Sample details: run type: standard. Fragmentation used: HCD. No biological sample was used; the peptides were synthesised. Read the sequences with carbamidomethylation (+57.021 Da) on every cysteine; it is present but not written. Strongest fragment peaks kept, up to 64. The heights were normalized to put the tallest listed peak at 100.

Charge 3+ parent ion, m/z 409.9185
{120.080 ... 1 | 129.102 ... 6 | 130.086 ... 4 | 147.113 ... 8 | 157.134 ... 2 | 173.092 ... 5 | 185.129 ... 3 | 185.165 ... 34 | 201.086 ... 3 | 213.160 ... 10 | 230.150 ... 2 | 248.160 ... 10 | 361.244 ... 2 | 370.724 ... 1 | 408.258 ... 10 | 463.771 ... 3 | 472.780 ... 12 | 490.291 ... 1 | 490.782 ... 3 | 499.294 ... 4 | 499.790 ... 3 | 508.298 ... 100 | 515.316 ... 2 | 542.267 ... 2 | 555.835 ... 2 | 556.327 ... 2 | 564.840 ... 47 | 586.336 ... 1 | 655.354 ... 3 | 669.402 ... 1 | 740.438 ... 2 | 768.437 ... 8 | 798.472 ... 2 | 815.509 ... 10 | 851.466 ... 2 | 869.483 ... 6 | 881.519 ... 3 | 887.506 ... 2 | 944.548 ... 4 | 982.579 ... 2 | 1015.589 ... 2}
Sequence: VLAEGQRILTK
P(correct): 99%
Also possible: none
Modified residues: none
Chemical formula: C54H98N16O16
Mass error: -0.8 ppm
Intensity explained: 87%
Neutral mass: 1226.734 Da
Interpreted peaks:
{120.080 ... 1 ? | 129.102 ... 6 y1-H2O | 130.086 ... 4 y1-NH3 | 147.113 ... 8 y1 | 157.134 ... 2 internal LA-CO | 173.092 ... 5 internal AE-CO | 185.129 ... 3 internal LA | 185.165 ... 34 a2 | 201.086 ... 3 internal AE | 213.160 ... 10 b2 | 230.150 ... 2 y2-H2O | 248.160 ... 10 y2 | 361.244 ... 2 y3 | 370.724 ... 1 ? | 408.258 ... 10 y7²⁺ | 463.771 ... 3 y8-H2O²⁺ | 472.780 ... 12 y8²⁺ | 490.291 ... 1 ? | 490.782 ... 3 ? | 499.294 ... 4 y9-H2O²⁺ | 499.790 ... 3 y9-NH3²⁺ | 508.298 ... 100 y9²⁺ | 515.316 ... 2 ? | 542.267 ... 2 ? | 555.835 ... 2 y10-H2O²⁺ | 556.327 ... 2 y10-NH3²⁺ | 564.840 ... 47 y10²⁺ | 586.336 ... 1 ? | 655.354 ... 3 ? | 669.402 ... 1 ? | 740.438 ... 2 ? | 768.437 ... 8 ? | 798.472 ... 2 ? | 815.509 ... 10 y7 | 851.466 ... 2 ? | 869.483 ... 6 ? | 881.519 ... 3 ? | 887.506 ... 2 ? | 944.548 ... 4 y8 | 982.579 ... 2 ? | 1015.589 ... 2 y9}